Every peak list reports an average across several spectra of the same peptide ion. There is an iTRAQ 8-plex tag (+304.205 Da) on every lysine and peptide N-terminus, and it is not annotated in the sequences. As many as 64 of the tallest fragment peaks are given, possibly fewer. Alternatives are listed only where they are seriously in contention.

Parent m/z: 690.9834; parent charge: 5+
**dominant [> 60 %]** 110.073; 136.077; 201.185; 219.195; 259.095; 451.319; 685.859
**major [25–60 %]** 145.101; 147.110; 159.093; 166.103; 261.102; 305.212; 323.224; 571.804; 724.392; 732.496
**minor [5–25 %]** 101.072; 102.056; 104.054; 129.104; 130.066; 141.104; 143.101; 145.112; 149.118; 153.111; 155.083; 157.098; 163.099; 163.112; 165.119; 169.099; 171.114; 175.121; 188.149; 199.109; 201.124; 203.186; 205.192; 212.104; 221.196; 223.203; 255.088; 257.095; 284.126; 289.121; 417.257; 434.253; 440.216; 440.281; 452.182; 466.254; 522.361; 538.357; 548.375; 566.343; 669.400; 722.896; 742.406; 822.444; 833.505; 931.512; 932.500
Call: HLFNDPNIDLIVIPTPN[Deamidated]DTHFPLAK (90%)
Mods: deamidation on N17 | Formula: C146[13C]14H248N38[15N]2O44 | Share of listed intensity explained: 30% | Backbone bonds with an ion: 9 of 24 | From protein: Uncharacterized oxidoreductase YdgJ (ydgJ, P77376) | Organism: Escherichia coli
Ions assigned: 451.319 (y1), 522.361 (y2), 732.496 (y4), 440.281 (y5(2+)), 722.896 (y10(2+)), 931.512 (b5), 466.254 (b5(2+)), 571.804 (b7(2+)), 685.859 (b9(2+)), 742.406 (b10(2+)), 440.216 (internal DPNI), 110.073 (imm(H)), 305.212 (whole tag), 932.500 (b5 iso1)

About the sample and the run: Sample organism: Escherichia coli. Precursor fragmentation: HCD.